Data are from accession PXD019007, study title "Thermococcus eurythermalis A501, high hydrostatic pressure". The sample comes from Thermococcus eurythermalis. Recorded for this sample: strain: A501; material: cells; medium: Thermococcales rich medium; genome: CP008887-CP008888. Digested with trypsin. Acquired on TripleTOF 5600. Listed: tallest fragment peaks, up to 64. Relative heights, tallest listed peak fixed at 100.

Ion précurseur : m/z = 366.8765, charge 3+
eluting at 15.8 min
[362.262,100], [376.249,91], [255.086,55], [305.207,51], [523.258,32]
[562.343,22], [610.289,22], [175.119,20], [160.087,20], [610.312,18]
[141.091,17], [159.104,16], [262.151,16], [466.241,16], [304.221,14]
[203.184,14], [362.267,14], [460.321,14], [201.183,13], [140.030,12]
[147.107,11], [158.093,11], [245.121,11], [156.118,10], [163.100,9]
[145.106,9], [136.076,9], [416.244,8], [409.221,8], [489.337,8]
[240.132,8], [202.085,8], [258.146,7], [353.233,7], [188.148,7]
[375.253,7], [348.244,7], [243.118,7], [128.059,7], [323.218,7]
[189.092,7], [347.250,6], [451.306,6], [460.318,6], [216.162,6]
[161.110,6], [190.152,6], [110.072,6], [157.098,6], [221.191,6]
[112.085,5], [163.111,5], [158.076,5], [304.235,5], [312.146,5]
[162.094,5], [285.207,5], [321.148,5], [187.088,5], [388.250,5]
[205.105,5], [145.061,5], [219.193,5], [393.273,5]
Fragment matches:
y1	175.119
y2	262.151
y3	409.221
y4	466.241
y5	523.258
y6	610.289
b1	376.249
b2	489.337
y1-NH3	158.093
y2-NH3	245.121
int(LSG)	258.146
Peptide call: (+304.21)-ALSGGFSR
Conf.: 0.99
Modified residues: an iTRAQ 8-plex tag on the N-terminus
Monoisotopic mass: 1097.6136 Da
Matched intensity: 28%
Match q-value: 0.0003
From protein: non-specific serine/threonine protein kinase (TEU_04390, A0A097QT34)
Order not fixed by the main ion series: none